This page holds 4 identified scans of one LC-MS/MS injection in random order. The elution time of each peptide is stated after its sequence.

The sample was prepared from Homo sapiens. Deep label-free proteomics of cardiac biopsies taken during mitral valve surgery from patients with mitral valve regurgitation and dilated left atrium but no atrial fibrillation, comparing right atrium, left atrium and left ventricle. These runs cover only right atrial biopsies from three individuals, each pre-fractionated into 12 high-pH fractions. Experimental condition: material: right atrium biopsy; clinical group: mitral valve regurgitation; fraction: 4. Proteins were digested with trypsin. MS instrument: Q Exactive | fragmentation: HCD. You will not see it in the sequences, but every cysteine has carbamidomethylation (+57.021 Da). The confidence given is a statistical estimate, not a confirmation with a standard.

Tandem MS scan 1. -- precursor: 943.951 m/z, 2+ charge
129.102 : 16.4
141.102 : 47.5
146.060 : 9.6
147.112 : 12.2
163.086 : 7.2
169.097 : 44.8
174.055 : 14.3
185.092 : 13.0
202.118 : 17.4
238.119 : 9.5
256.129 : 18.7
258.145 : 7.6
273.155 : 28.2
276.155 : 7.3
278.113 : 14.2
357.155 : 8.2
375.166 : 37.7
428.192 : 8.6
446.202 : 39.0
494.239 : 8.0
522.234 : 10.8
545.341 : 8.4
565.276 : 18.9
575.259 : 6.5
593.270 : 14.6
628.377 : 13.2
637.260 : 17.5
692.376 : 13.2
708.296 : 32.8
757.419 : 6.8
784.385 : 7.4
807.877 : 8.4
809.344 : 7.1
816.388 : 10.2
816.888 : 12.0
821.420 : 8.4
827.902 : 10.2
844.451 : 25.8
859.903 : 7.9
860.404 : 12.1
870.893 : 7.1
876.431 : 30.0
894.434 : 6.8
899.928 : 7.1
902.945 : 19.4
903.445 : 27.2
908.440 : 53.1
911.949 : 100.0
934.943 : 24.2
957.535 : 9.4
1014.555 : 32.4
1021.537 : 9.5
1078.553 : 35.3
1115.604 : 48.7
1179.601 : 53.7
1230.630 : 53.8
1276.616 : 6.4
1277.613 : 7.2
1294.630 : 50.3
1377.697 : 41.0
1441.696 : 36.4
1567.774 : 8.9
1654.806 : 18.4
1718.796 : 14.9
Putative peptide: APSW[+3.9949]FDTGLSEM[+15.9949]RLEK
P(correct): 90%
Close rivals: -
Matched peaks: y1-H2O = 129.102; a2 = 141.102; y1 = 147.112; b2 = 169.097; internal PS = 185.092; b3-H2O = 238.119; b3 = 256.129; y2-H2O = 258.145; y2 = 276.155; internal SW[+3.9949] = 278.113; internal PSW[+3.9949]-H2O = 357.155; internal PSW[+3.9949] = 375.166; b4-H2O = 428.192; b4 = 446.202; internal PSW[+3.9949]F = 522.234; y4 = 545.341; a5 = 565.276; b5-H2O = 575.259; b5 = 593.270; y5-CH4SO = 628.377; internal PSW[+3.9949]FD = 637.260; y5 = 692.376; b6 = 708.296; y6-CH4SO = 757.419; y13-CH4SO^2 = 784.385; y13-NH3^2 = 807.877; b7 = 809.344; y13^2 = 816.388; y13^2 M+1 = 816.888; y6 = 821.420; y14-CH4SO^2 = 827.902; y7-CH4SO = 844.451; y14^2 = 859.903; y14^2 M+1 = 860.404; b15^2 = 870.893; y7 = 908.440; prec-CH4SO^2 = 911.949; prec-H2O^2 = 934.943; y8-CH4SO = 957.535; y9-CH4SO = 1014.555; y8 = 1021.537; y9 = 1078.553; y10-CH4SO = 1115.604; y10 = 1179.601; y11-CH4SO = 1230.630; y11-H2O = 1276.616; y11-H2O M+1 = 1277.613; y11 = 1294.630; y12-CH4SO = 1377.697; y12 = 1441.696; y13-CH4SO = 1567.774; y14-CH4SO = 1654.806; y14 = 1718.796
RT (min): 44.2

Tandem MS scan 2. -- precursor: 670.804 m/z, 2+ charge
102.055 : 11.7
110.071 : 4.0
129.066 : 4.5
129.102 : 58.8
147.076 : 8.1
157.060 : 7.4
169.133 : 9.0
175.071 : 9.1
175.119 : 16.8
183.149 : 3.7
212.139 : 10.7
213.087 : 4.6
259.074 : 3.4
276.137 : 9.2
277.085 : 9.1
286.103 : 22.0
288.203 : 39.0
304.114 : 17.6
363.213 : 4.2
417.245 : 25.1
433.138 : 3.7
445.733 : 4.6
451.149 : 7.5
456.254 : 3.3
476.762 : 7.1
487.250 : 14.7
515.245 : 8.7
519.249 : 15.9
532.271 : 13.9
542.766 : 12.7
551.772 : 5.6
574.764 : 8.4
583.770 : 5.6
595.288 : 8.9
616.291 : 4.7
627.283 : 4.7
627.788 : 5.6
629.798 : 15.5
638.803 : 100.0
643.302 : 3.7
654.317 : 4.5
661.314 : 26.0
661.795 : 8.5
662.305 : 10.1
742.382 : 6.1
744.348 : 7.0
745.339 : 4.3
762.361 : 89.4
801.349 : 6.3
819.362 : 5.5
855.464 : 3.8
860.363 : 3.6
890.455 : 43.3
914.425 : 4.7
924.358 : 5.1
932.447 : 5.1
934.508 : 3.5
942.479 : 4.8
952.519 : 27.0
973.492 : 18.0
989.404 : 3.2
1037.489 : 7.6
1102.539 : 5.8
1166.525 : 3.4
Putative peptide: SSEM[+15.9949]KTEDELR
P(correct): 99%
Close rivals: -
Matched peaks: E immonium = 102.055; a2 = 147.076; b2-H2O = 157.060; b2 = 175.071; y1 = 175.119; internal EM[+15.9949]-H2O = 259.074; internal M[+15.9949]K = 276.137; internal EM[+15.9949] = 277.085; b3-H2O = 286.103; y2 = 288.203; b3 = 304.114; y3 = 417.245; b4-H2O = 433.138; y7^2 = 445.733; b4 = 451.149; y8-CH4SO^2 = 487.250; y4-NH3 = 515.245; y8^2 = 519.249; y4 = 532.271; y9-CH4SO^2 = 551.772; y9-H2O^2 = 574.764; y9^2 = 583.770; y10-CH4SO^2 = 595.288; b6-CH4SO = 616.291; y10^2 = 627.283; y10^2 M+1 = 627.788; prec-CH4SO^2 = 638.803; y5-H2O = 643.302; y5 = 661.314; prec-H2O^2 = 661.795; y6-H2O = 744.348; y6-NH3 = 745.339; y6 = 762.361; b8-CH4SO = 860.363; y7 = 890.455; b8 = 924.358; y8-CH4SO = 973.492; b9-CH4SO = 989.404; y8 = 1037.489; y9-CH4SO = 1102.539; y9 = 1166.525
RT (min): 9.7

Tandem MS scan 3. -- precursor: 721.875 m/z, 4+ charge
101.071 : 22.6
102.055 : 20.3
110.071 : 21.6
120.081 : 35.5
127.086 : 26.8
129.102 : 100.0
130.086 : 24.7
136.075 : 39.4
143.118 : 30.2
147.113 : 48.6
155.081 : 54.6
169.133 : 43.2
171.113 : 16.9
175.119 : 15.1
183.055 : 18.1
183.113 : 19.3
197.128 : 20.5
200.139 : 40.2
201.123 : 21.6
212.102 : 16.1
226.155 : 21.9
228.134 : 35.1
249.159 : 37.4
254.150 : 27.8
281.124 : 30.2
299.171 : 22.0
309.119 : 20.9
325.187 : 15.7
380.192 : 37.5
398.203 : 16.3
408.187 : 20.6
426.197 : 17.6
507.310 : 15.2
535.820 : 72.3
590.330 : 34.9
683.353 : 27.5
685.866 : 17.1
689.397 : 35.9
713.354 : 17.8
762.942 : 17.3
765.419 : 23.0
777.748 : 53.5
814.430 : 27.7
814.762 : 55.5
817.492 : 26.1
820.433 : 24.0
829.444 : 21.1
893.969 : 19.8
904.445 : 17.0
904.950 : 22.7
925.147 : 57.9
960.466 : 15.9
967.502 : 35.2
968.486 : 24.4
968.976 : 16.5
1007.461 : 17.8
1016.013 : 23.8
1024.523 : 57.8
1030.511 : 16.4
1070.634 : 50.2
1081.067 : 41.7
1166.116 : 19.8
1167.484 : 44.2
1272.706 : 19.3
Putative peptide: GDGPVQGIINFEQKESN[+0.9840]GPVKVWGSIK
P(correct): 95%
Close rivals: -
Matched peaks: Q immonium = 101.071; E immonium = 102.055; F immonium = 120.081; internal GP-CO = 127.086; y1-H2O = 129.102; y1-NH3 = 130.086; internal GI-CO = 143.118; y1 = 147.113; internal GP = 155.081; internal PV-CO = 169.133; internal GI = 171.113; internal SI-H2O = 183.113; internal PV = 197.128; internal VQ-CO = 200.139; internal SI = 201.123; internal VQ = 228.134; internal GPV = 254.150; internal QGI = 299.171; b4-H2O = 309.119; internal PVQ = 325.187; a5 = 398.203; b5-H2O = 408.187; b5 = 426.197; y9^2 = 507.310; y10^2 = 535.820; y5 = 590.330; y18^3 = 683.353; y6 = 689.397; y14^2 = 765.419; y21^3 = 777.748; y7 = 817.492; y22^3 = 820.433; y15^2 = 829.444; y16^2 = 893.969; y17^2 = 967.502; y18-NH3^2 = 1016.013; y18^2 = 1024.523; y10 = 1070.634; y19^2 = 1081.067; y21^2 = 1166.116
RT (min): 53.8

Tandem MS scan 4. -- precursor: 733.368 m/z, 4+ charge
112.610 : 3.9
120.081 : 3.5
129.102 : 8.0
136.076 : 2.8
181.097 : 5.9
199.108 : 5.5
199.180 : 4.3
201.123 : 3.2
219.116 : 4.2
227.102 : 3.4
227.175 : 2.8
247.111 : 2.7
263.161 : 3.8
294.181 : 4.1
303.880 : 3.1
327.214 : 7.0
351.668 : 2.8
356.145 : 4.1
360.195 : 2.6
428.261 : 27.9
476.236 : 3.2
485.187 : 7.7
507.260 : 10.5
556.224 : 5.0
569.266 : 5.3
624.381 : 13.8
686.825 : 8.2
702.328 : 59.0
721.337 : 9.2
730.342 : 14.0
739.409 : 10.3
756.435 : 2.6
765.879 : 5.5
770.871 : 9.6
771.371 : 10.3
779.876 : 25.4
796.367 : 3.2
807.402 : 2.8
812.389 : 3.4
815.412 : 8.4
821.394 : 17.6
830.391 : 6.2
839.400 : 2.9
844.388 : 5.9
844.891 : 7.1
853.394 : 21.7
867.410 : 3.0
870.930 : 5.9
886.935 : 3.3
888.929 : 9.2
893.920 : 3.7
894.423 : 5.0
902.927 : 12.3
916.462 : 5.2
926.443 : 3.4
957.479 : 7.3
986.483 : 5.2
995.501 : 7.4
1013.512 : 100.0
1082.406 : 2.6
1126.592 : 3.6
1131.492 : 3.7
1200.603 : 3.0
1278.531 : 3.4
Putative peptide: RVATPVDW[+31.9898]KDGDSVM[+15.9949]VLPTIPEEEAK
P(correct): 90%
Close rivals: -
Matched peaks: b2-NH3^2 = 120.081; y1-H2O = 129.102; internal TP-H2O = 181.097; internal TP = 199.108; y2-NH3 = 201.123; internal VM[+15.9949]-CO = 219.116; internal PE = 227.102; internal VM[+15.9949] = 247.111; b5^2 = 263.161; b3 = 327.214; y6^2 = 351.668; internal PEE = 356.145; internal M[+15.9949]VL = 360.195; b4 = 428.261; y4 = 476.236; internal PEEE = 485.187; y9^2 = 507.260; internal PEEEA = 556.224; b15^3 = 569.266; b6 = 624.381; b12^2 = 686.825; y6 = 702.328; b13-H2O^2 = 721.337; b13^2 = 730.342; b7 = 739.409; b14-H2O^2 = 770.871; b14-H2O^2 M+1 = 771.371; b14^2 = 779.876; y7 = 815.412; b15-H2O^2 = 844.388; b15-H2O^2 M+1 = 844.891; b15^2 = 853.394; b16-H2O^2 = 893.920; b16-NH3^2 = 894.423; b16^2 = 902.927; y8 = 916.462; b8 = 957.479; y9-H2O = 995.501; y9 = 1013.512; y10 = 1126.592; b10 = 1200.603
RT (min): 48.4